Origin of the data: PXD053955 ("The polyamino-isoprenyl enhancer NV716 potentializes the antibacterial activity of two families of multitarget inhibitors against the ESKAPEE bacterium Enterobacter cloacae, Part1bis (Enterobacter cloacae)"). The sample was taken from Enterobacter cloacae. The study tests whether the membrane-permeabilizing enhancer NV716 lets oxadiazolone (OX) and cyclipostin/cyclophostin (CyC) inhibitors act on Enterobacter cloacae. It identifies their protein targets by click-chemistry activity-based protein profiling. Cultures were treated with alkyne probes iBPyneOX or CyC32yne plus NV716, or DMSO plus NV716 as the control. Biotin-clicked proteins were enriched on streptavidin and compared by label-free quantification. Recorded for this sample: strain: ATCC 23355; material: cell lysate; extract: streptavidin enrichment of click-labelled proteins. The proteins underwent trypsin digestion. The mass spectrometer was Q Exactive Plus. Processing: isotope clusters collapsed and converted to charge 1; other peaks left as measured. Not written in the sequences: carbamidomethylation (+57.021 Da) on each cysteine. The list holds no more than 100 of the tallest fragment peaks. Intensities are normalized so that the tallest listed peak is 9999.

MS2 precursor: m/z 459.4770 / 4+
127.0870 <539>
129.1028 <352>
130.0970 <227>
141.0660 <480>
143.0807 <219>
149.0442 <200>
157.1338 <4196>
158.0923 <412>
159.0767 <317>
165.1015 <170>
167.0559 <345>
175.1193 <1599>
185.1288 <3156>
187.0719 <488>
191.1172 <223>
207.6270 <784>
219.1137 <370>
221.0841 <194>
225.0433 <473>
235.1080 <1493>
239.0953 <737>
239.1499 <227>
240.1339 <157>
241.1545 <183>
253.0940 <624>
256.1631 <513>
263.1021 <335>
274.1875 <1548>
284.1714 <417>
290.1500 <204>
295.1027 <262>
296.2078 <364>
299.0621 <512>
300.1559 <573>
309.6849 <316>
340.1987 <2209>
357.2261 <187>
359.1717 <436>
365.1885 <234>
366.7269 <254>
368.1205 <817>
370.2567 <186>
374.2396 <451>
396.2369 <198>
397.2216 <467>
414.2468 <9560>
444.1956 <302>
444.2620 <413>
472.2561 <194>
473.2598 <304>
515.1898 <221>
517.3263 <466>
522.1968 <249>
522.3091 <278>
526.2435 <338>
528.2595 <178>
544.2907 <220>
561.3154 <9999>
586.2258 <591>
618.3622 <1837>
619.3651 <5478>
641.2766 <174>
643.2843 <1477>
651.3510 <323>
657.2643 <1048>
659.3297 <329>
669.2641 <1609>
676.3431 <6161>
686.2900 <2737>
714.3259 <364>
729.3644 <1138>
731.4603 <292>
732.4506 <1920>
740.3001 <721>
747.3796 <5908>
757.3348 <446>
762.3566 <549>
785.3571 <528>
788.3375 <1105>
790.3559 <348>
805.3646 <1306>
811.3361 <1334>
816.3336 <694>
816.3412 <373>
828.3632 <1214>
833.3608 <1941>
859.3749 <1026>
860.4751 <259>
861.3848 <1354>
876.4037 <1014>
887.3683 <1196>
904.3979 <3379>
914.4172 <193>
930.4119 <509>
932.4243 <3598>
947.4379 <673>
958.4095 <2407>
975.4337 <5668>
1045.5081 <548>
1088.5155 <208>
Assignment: SPWQCDIDTLLSMLR (probable, 90%)
Modifications: only the fixed ones
Chemical formula: C79H127N21O25S2
Theoretical neutral mass: 1833.8753 Da
Bond coverage: 4 of 14
Source protein: Protein TusB (tusB, A0ABD0BQH1)
Species: Enterobacter cloacae
Observed mass: 1833.879 Da
Assigned peaks: 158.0923 = y1-NH3; 175.1193 = y1; 366.7269 = y6²⁺; 522.3091 = y9-H2O²⁺; 619.3651 = y5; 732.4506 = y6; 859.3749 = a7; 887.3683 = b7